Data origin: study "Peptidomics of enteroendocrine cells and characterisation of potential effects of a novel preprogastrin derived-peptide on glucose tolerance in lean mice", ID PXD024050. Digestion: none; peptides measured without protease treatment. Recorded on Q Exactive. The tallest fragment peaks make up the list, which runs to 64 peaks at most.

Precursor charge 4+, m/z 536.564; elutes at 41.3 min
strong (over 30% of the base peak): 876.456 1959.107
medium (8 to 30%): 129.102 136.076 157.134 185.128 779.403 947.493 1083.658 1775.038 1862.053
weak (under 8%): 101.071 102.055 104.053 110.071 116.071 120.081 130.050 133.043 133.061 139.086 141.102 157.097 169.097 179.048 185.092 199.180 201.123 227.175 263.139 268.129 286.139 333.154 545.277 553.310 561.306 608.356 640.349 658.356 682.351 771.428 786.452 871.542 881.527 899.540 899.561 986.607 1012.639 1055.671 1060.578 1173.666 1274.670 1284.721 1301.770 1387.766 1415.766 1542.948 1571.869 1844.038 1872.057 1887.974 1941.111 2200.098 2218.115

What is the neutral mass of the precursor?
It is 2142.227 Da, since (m/z − 1.00728) × 4 gives that value.

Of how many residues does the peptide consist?
Its length is 19 residues.

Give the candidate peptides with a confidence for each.
LAPSTMKIKIIAPPERKYS (99%)

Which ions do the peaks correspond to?
mz,ion
102.055,imm(E)
104.053,imm(M)
136.076,imm(Y)
141.102,internal-AP-CO
157.097,internal-PS-CO
157.134,a2
169.097,internal-AP
185.092,internal-PS
185.128,b2
199.180,internal-II-CO
227.175,internal-II
268.129,internal-PST-H2O
286.139,internal-PST
545.277,internal-PSTMK
553.310,y4
658.356,internal-PSTMKI
682.351,y5
779.403,y6
876.456,y7
947.493,y8
1060.578,y9
1083.658,b10
1173.666,y10
1284.721,y11-NH3
1542.948,y13
1775.038,y15
1844.038,y16-H2O
1862.053,y16
1941.111,y17-H2O
1959.107,y17